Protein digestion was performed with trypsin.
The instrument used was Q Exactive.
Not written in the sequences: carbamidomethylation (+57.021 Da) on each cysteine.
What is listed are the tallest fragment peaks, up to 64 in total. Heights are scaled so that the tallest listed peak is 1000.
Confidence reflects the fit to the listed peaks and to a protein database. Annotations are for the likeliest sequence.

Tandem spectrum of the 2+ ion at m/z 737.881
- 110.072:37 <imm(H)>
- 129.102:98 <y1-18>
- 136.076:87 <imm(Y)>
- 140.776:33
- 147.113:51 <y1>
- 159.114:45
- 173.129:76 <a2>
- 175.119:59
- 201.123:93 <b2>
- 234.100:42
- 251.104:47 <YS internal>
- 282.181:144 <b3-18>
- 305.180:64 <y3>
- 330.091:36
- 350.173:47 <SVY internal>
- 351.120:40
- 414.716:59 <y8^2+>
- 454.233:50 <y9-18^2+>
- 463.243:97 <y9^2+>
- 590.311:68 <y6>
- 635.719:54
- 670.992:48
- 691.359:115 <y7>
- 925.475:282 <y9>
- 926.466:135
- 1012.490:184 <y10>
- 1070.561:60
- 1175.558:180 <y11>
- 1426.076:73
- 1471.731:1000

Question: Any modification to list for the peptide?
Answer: Negative.

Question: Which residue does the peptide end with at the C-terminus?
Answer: Lysine, written K.

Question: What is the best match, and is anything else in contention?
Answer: {"ISVYSPHTAVDSAK": "confident, 99%"}